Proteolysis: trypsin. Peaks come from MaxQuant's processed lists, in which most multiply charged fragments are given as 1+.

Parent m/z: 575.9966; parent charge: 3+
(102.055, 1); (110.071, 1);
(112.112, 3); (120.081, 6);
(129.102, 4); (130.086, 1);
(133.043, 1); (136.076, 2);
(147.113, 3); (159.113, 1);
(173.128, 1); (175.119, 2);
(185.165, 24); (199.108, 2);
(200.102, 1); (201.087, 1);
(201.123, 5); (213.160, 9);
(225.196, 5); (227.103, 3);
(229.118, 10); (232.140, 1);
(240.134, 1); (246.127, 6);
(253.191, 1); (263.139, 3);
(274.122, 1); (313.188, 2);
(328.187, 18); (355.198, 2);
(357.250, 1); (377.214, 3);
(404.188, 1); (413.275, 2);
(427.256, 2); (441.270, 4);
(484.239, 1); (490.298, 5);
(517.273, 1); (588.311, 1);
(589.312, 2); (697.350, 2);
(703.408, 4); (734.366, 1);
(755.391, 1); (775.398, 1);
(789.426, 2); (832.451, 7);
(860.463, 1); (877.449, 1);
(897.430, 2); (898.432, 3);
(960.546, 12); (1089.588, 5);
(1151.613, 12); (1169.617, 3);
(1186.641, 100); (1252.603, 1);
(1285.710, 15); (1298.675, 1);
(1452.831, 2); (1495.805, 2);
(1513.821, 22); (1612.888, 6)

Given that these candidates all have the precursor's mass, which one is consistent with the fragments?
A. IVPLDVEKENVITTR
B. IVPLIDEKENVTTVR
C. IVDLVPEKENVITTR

C. A count of matched b and y ions gives 10 for A, 5 for B and 14 for C.

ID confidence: very strong
Marked peaks:
102.06: E immonium
175.12: y1
185.17: a2
199.11: internal PE-CO
201.12: internal DL-CO
213.16: b2
227.10: internal PE
229.12: internal DL
328.19: b3
355.20: internal PEK
377.21: y3
413.28: a4
427.26: internal VDLV
441.27: b4
484.24: internal PEKE
490.30: y4
697.35: internal PEKENV
703.41: y6
832.45: y7
960.55: y8
1089.59: y9
1169.62: y10-NH3
1186.64: y10
1285.71: y11
1495.81: y13-H2O
1513.82: y13
1612.89: y14